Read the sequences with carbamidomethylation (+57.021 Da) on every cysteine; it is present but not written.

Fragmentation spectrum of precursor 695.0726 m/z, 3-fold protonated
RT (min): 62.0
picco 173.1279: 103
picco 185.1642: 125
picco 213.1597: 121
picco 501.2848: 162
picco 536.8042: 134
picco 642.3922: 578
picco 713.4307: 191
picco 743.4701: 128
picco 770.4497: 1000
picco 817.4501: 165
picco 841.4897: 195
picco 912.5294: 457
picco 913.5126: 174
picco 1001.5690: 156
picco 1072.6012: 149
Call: LVQIEYALAAVAAGAPSIGIR
ID confidence: 0.90
Other contenders: none close
Modified residues: none
Elemental formula: C95H159N25O27
Calculated monoisotopic mass: 2082.1837 Da
Error: +5.9 ppm
Share of listed intensity explained: 86%
From protein: Proteasome subunit alpha type (NEZAVI_LOCUS1730, A0A9P0GY79)
Measured neutral mass: 2082.196 Da
Order not shown by the fragments: L1-V2, Q3-A7, L8-A9, P16-R21
Annotation: y6 at 642.3922, y7 +A at 713.4307, y8 +G at 770.4497, y9 +A at 841.4897, y10 +A at 912.5294, b2 +LV at 213.1597, b7 at 817.4501, b9 +LA at 1001.5690, b10 +A at 1072.6012, b8-NH3 at 913.5126, a2 at 185.1642

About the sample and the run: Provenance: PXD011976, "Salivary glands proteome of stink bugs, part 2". The analysed material came from Nezara viridula. Proteolysis: trypsin. Spectra were acquired on Q Exactive Plus.